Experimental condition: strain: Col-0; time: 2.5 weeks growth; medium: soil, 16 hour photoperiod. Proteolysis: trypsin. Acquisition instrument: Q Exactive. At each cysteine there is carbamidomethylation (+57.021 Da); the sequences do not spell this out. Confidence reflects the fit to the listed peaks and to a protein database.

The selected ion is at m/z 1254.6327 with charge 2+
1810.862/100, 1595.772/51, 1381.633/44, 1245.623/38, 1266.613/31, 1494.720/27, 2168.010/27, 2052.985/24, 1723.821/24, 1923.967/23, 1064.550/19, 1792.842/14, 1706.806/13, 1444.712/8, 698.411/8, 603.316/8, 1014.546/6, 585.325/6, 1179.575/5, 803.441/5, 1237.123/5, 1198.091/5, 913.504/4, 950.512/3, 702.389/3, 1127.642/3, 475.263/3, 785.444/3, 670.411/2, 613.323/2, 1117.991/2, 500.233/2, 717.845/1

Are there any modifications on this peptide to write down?
No, none to report.

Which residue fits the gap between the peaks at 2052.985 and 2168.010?
Peak-to-peak difference 115.025; matches aspartate (D), residue mass 115.027.

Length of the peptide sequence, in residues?
The peptide has 22 residues.

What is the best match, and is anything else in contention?
IKVDEISQTIDSDNFTVQNSVR (prob. 0.99)

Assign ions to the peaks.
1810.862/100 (y16), 1595.772/51 (y14), 1381.633/44 (y12), 1245.623/38 (precursor-H2O²⁺), 1266.613/31 (y11), 1494.720/27 (y13), 2168.010/27 (y19), 2052.985/24 (y18), 1723.821/24 (y15), 1923.967/23 (y17), 1064.550/19 (y9), 1792.842/14 (y16-H2O), 1706.806/13 (y15-NH3), 1444.712/8 (b13), 698.411/8 (b6), 603.316/8 (y5), 1014.546/6 (b9), 585.325/6 (b5), 1179.575/5 (y10), 803.441/5 (y7), 1237.123/5 (unknown), 1198.091/5 (y21²⁺), 913.504/4 (b8), 950.512/3 (y8), 702.389/3 (y6), 1127.642/3 (b10), 475.263/3 (y4), 785.444/3 (b7), 670.411/2 (a6), 613.323/2 (b11-NH3²⁺), 1117.991/2 (unknown), 500.233/2 (unknown), 717.845/1 (unknown)

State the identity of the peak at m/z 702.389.
m/z 702.389 is y6: the last 6 residues (VQNSVR), charge 1+.